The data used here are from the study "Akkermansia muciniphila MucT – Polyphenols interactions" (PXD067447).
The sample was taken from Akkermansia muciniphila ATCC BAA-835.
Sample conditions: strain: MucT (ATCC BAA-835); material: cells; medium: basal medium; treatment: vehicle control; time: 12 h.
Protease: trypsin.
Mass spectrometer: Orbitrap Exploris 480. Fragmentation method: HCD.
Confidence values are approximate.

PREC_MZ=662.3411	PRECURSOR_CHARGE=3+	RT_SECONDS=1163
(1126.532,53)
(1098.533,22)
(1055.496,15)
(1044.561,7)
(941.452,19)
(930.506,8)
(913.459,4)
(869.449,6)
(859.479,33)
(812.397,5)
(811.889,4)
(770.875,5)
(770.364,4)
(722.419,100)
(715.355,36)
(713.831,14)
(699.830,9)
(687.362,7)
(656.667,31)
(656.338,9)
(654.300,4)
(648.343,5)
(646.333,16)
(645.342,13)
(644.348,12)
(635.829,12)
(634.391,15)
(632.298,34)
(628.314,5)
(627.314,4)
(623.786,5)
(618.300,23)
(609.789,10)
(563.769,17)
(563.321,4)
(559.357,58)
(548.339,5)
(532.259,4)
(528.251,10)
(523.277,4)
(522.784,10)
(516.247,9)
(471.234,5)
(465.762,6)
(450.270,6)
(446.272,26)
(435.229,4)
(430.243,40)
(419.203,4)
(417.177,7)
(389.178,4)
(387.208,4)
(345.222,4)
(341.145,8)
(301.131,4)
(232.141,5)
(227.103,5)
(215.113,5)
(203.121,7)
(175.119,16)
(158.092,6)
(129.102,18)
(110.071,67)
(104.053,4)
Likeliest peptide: MVREQAPENAHYITIGR (almost certain)
Elemental formula: C85H137N27O26S; Bonds covered: 10 of 16; Protein's organism: Akkermansia muciniphila; Neutral mass: 1984.001 Da; Order not shown by the fragments: M1-A6, P7-E8
Annotated peaks:
mz,ion
175.119,y1
232.141,y2
345.222,y3
446.272,y4
559.357,y5
722.419,y6
859.479,y7
430.243,y7++
465.762,y8++
1044.561,y9
522.784,y9++
635.829,y11++
715.355,b6
941.452,b8
471.234,b8++
1055.496,b9
528.251,b9++
1126.532,b10
563.769,b10++
632.298,b11++
713.831,b12++
158.092,y1-NH3
215.113,y2-NH3
627.314,y11-NH3++
623.786,b11-NH3++
811.889,b14-H2O++
203.121,a2
687.362,a6
913.459,a8
1098.533,a10
656.338,precursor-H2O+++
656.667,precursor-NH3+++
227.103,int PE
301.131,int HY
341.145,int PEN
104.053,imm M
110.071,imm H
812.397,b14-H2O++ 13C